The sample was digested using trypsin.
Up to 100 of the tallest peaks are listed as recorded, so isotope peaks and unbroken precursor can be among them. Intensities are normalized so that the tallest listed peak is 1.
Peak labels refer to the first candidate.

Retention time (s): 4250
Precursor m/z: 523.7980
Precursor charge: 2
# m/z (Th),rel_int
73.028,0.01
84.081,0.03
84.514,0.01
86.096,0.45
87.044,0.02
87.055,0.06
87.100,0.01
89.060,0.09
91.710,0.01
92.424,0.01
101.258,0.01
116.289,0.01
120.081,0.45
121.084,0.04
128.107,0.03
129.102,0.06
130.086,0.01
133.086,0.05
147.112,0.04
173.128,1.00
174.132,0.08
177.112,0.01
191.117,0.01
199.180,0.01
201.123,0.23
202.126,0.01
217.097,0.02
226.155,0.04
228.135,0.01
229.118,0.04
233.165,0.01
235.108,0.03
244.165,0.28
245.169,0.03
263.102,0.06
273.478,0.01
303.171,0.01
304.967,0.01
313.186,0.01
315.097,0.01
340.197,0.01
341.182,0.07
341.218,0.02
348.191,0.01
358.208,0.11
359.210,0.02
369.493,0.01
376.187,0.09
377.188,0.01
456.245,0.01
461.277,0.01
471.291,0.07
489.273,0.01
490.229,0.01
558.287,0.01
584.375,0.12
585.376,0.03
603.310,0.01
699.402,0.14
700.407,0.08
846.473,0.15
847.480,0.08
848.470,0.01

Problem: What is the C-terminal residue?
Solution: K, that is, lysine.

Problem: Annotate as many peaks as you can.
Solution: y1 147.112 | y2 244.165 | y3 358.208 | y4 471.291 | y5 584.375 | y6 699.402 | y7 846.473 | b2 201.123 | b3 348.191 | y1-H2O 129.102 | y1-NH3 130.086 | y2-H2O 226.155 | y3-H2O 340.197 | y3-NH3 341.182 | b5-H2O 558.287 | a2 173.128 | int LN 228.135 | int DL 229.118 | int FD-CO 235.108 | int FD 263.102 | int LLN 341.218 | int LFD 376.187 | int DLLN 456.245 | int LFDL 489.273 | Imm-K-NH3 84.081 | Imm-L/I 86.096 | Imm-N 87.055 | Imm-F 120.081 | Imm-L/I M+1 87.100 | Imm-F M+1 121.084 | a2 M+1 174.132 | b2 M+1 202.126 | y2 M+1 245.169 | y3 M+1 359.210 | int LFD M+1 377.188 | y5 M+1 585.376 | y6 M+1 700.407 | y7 M+1 847.480

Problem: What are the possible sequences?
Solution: SLFDLLNPK (near certain)

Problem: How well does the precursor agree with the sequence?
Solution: Theory gives m/z 523.7977; the error is then +0.6 ppm.

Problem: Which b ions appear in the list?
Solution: b2 and b3.

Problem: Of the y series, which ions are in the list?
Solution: y1, y2, y3, y4, y5, y6 and y7.